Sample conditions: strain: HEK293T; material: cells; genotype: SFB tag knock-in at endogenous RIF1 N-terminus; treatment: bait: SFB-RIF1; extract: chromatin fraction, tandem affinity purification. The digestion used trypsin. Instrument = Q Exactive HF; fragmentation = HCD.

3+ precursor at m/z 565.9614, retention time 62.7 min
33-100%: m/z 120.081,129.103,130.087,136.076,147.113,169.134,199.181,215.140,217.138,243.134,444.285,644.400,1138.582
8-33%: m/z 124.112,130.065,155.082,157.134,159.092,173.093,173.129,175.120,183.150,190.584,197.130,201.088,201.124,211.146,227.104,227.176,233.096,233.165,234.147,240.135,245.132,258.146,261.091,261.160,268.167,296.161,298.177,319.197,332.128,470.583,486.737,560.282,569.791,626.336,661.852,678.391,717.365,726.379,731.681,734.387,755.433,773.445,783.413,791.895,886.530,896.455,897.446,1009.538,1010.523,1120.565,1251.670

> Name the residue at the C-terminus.
K, that is, lysine.

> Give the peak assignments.
147.113 y_1
319.197 y_3
896.455 y_7
1009.538 y_8
1138.582 y_9
569.791 y_9²⁺
1251.670 y_10
626.336 y_10²⁺
661.852 y_11²⁺
726.379 y_12²⁺
791.895 y_13²⁺
245.132 b_2
129.103 y_1-H2O
130.087 y_1-NH3
201.124 y_2-NH3
1120.565 y_9-H2O
717.365 y_12-H2O²⁺
217.138 a_2
560.282 precursor-NH3³⁺
332.128 internal MEA
136.076 imm. Y

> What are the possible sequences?
IMEAIELYREETAK (almost certain, 99%)

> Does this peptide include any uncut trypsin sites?
The chain stayed uncut after R9, which makes 1.

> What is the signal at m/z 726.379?
That peak, m/z 726.379, is y_12²⁺: the last 12 residues (EAIELYREETAK), charge 2+.

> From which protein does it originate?
WD repeat-containing protein 3 (WDR3, Q9UNX4), residues 760 to 773.

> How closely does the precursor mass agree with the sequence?
A theoretical m/z of 565.9589 puts the error at +4.4 ppm.